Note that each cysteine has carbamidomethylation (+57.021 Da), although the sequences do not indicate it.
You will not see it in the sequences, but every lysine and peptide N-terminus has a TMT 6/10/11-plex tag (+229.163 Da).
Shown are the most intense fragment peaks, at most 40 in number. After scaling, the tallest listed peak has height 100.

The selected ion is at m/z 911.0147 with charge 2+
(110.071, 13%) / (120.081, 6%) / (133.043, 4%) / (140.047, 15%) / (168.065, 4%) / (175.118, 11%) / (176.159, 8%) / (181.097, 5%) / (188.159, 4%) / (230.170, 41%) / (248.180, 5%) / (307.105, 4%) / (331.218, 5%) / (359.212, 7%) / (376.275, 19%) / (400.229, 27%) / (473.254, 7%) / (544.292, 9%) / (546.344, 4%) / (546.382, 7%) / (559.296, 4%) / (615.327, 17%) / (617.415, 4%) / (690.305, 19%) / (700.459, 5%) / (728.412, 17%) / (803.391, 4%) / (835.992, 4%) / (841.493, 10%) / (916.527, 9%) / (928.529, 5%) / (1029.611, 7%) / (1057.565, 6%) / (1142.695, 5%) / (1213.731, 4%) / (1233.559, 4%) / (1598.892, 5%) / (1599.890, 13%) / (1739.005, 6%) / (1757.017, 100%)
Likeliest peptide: ENAALLSEM(ox)AGLK
Assignment confidence: 0.99
Bond coverage: 11 of 12 | From protein: Uncharacterized protein (NEMVEDRAFT_v1g220404, A7T0F6) | Residues: 85-97 | Protein's organism: Nematostella vectensis | Neutral mass: 1820.015 Da
What each peak is: {"376.275": "y1", "546.382": "y3", "617.415": "y4", "359.212": "b1", "473.254": "b2", "544.292": "b3", "615.327": "b4", "728.412": "b5", "841.493": "b6", "928.529": "b7", "1057.565": "b8", "916.527": "y7-64", "1029.611": "y8-64", "1142.695": "y9-64", "1213.731": "y10-64", "331.218": "a1", "230.170": "tag ion"}

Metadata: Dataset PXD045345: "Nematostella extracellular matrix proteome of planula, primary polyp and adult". The sample originates from Nematostella vectensis. Experimental condition: material: decellularized mesoglea (extracellular matrix). Proteolysis was carried out with trypsin. Instrument used: Q Exactive.